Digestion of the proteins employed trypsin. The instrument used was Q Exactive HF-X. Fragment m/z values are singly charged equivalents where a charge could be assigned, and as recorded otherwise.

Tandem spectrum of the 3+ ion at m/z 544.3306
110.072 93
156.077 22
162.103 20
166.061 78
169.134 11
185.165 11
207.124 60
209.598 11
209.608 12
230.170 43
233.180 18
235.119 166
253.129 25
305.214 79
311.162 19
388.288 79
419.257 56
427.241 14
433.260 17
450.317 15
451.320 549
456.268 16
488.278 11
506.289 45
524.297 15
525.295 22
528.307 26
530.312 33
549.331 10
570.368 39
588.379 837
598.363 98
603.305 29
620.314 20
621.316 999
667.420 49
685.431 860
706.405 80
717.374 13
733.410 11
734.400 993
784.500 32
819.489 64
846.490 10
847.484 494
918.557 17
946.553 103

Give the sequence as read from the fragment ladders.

The precursor appears at m/z 544.3306 with charge 3+; its neutral mass is 1629.970 Da.

Start at 19.018 (water plus a proton) and follow the y series from the C-terminus:
y1 451.320: +432.302 = K(+304.21)
y2 588.379: +137.059 = H
y3 685.431: +97.052 = P
y4 784.500: +99.069 = V
End of the y ladder to MH+: 846.48 = unidentified residues

b ions in order from the N-terminus, measured from a proton (1.007):
b1 419.257: +418.250 = N with the terminal +304.21
b2 506.289: +87.032 = S
b3 621.316: +115.027 = D
b4 734.400: +113.084 = L/I
b5 847.484: +113.084 = L/I
b6 946.553: +99.069 = V
From the last b ion to the whole peptide (MH+, less water): 666.41 = unidentified residues

Peptide match [+304.2071]-NSDIIVPHK[+304.2071]; calc. mass 1629.970 Da. Telling L from I takes more than these masses.

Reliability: 0.99
Peaks accounted for: 621.316 [b3], 734.400 [b4], 685.431 [y3], 588.379 [y2], 451.320 [y1], 847.484 [b5], 235.119 [int(PH)], 946.553 [b6], 110.072 [immonium H], 706.405 [a4], 305.214 [tag ion], 819.489 [a5], 207.124 [int(PH-CO)], 419.257 [b1], 667.420 [y3-H2O], 506.289 [b2], 570.368 [y2-H2O], 784.500 [y4], 603.305 [b3-H2O], 918.557 [a6], 717.374 [b4-NH3], 488.278 [b2-H2O]